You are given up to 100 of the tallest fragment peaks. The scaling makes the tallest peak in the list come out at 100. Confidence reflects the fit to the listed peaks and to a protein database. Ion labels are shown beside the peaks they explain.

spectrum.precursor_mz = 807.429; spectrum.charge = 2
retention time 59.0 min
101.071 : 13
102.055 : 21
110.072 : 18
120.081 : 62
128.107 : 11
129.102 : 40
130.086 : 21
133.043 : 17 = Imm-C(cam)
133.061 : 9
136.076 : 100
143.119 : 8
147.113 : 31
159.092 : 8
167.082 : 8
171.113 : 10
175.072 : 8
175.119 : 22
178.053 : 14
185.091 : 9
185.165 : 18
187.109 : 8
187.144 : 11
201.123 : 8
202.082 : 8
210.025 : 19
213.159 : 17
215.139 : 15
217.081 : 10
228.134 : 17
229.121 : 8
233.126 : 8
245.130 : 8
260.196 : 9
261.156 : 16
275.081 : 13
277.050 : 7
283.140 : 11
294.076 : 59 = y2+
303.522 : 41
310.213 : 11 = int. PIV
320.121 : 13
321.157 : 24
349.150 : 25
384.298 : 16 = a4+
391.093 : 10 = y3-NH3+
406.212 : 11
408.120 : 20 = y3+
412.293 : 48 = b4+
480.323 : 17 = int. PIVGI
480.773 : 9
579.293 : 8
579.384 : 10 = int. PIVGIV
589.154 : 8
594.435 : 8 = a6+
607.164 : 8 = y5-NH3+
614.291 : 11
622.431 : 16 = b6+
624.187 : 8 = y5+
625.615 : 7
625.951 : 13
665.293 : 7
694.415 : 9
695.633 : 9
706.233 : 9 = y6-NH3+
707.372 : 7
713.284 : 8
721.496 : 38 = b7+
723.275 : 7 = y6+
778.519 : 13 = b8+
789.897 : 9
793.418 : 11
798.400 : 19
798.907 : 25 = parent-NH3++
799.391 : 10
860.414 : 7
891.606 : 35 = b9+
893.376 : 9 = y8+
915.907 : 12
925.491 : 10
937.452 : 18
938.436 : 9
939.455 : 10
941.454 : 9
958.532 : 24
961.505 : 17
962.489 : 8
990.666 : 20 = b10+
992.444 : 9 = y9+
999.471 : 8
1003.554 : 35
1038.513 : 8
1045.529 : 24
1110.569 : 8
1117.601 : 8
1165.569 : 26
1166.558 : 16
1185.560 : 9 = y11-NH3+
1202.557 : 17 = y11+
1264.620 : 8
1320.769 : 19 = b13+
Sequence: KLGIPIVGIVDTNC[Carbamidomethyl]D
Confidence: almost certain, 99%
Matched intensity: 29%; Bond coverage: 8 of 14; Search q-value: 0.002; Neutral mass: 1612.843 Da; Termini: one end was not made by the enzyme; Order taken from the database: K1-I4, P5-I6, D11-T12, C14-D15

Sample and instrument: Source species: Cohnella sp. For digestion, trypsin was used. Instrument and fragmentation method: Q Exactive HF, HCD.